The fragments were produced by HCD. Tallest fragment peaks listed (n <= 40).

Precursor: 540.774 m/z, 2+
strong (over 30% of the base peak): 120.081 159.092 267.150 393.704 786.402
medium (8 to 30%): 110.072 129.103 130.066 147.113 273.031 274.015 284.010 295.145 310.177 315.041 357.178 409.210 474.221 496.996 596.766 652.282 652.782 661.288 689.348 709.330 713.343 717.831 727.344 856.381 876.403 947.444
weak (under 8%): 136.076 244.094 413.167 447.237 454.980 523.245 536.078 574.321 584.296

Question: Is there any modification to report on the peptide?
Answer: No, none to report.

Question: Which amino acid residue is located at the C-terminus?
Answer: Lysine, i.e. K.

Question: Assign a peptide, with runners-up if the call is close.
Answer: FFPDEAINK
Match confidence: firm
Other possibilities: none

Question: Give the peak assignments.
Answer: {"F immonium": 120.08, "y1-18": 129.10, "y1": 147.11, "a2": 267.15, "b2": 295.15, "y7^2": 393.70, "int PDEA": 413.17, "y5": 574.32, "y6": 689.35, "y7": 786.40}

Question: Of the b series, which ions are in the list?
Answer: b2.